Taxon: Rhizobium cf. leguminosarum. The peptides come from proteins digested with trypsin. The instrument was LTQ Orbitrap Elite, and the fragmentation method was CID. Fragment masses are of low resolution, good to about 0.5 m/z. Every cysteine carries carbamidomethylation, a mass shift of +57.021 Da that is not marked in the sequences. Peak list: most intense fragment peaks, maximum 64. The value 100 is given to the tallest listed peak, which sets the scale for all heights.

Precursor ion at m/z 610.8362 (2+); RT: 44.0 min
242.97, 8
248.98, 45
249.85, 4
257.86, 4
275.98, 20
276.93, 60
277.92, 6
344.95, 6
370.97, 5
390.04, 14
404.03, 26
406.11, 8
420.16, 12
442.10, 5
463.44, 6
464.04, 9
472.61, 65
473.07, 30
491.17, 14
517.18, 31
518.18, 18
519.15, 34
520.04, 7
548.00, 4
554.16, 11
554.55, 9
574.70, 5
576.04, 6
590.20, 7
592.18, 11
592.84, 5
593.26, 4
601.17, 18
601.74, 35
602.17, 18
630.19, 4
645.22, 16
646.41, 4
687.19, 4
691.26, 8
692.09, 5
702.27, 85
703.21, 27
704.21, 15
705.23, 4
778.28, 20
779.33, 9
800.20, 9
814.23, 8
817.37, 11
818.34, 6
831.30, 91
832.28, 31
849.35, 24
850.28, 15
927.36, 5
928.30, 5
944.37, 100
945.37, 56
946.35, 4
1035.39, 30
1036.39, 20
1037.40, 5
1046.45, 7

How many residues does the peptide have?
A total of 10 residues.

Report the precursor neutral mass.
1219.658 Da, calculated as (m/z − 1.00728) × 2.

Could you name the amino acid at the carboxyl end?
Arginine, symbol R.

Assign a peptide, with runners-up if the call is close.
LYIEGQLQTR, probability 99%

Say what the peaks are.
248.98 → a2+
275.98 → y2+
276.93 → b2+
390.04 → b3+
404.03 → y3+
472.61 → y8++
491.17 → a4+
517.18 → y4+
519.15 → b4+
520.04 → b4+ M+1
554.16 → y9++
576.04 → b5+
601.74 → prec-H2O++
645.22 → y5+
646.41 → y5+ M+1
687.19 → b6-NH3+
702.27 → y6+
703.21 → y6+ M+1
800.20 → b7-NH3+
814.23 → y7-NH3+
817.37 → b7+
818.34 → b7+ M+1
831.30 → y7+
832.28 → y7+ M+1
944.37 → y8+
1046.45 → b9+

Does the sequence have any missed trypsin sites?
The peptide contains none.

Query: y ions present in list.
y2, y3, y4, y5, y6, y7, y8 and y9.